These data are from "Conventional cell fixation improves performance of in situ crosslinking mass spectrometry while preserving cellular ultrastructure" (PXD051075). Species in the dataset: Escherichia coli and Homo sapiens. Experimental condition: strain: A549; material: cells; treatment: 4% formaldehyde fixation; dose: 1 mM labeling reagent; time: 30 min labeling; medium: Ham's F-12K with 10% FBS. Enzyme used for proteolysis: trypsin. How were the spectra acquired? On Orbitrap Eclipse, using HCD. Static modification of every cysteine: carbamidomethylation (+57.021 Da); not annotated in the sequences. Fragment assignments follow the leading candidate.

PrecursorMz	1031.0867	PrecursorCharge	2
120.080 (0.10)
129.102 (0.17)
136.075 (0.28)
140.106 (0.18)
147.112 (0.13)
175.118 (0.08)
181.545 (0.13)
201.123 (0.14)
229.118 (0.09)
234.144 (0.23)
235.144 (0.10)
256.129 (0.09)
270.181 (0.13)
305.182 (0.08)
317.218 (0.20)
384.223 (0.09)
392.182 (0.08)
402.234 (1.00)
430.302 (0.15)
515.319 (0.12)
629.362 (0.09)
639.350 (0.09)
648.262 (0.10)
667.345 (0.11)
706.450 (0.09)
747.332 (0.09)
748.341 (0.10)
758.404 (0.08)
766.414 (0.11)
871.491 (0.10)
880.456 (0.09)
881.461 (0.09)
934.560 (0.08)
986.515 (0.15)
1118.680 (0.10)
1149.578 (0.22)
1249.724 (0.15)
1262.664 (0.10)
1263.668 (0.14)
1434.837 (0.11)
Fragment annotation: 136.075 [imm. Y]; 317.218 [y3]; 129.102 [y1-H2O]; 430.302 [y4]; 1249.724 [y10]; 270.181 [b3]; 147.112 [y1]; 1434.837 [y12]; 1118.680 [y9]; 706.450 [y6]; 392.182 [internal LDY]; 934.560 [y8]
Top hit: IGVLDEGKMK(prop)LDYILGLK [90%]
Chemical formula: C95H161N21O27S
Theoretical neutral mass: 2060.1592 Da
Precursor error: -0.1 ppm
Matched intensity: 29%
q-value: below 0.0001
Protein: Small ribosomal subunit protein uS4 (RPS9, P46781)
Order not shown by the fragments: I1-V3, L4-E6, G7-K8, L11-D12, Y13-I14, G16-L17